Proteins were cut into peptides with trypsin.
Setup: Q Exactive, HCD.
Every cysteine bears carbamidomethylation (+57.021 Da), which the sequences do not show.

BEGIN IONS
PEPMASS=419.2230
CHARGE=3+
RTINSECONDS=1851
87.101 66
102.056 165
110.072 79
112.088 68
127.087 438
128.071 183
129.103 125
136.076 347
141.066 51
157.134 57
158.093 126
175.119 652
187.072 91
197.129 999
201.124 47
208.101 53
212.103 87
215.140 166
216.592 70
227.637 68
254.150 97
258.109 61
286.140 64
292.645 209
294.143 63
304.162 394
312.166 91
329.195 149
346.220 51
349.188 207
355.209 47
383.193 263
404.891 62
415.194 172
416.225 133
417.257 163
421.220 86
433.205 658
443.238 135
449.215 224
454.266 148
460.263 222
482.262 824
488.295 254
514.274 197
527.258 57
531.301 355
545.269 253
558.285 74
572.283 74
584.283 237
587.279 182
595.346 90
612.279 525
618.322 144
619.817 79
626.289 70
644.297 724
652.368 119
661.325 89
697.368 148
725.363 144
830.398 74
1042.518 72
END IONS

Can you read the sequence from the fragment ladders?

In neutral form, the 3+ precursor at m/z 419.2230 has a mass of 1254.647 Da.

From a start of water plus a proton (19.018), the y ions read from the C-terminal end:
y1 175.119: +156.101 = R
y2 346.220: +171.101 = K(+43.01)
y3 460.263: +114.043 = N
y4 531.301: +71.038 = A
Going from the last y ion to the whole peptide (MH+): 724.35 = a gap (residues unknown)

Stepping through the b ions from the N-terminus, beginning from a proton (1.007):
b 449.215: +448.208 = a gap (residues unknown)
b 612.279: +163.064 = Y
b 725.363: +113.084 = L/I

So far the sequence reads {448.208}YLANK(carb)R, with masses in place of the unread parts. L is written for L/I.

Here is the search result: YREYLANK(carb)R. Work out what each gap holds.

YRE weighs 448.207, for the gap of 448.208.
The whole peptide comes to 1254.647 Da, against 1254.647 measured.

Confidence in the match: 90%
Labelled peaks:
  102.056 E immonium
  112.088 R-NH3 immonium
  136.076 Y immonium
  158.093 y1-NH3+
  175.119 y1+
  329.195 y2-NH3+
  346.220 y2+
  421.220 a3+
  443.238 y3-NH3+
  449.215 b3+
  460.263 y3+
  514.274 y4-NH3+
  531.301 y4+
  584.283 a4+
  612.279 b4+
  697.368 a5+
  725.363 b5+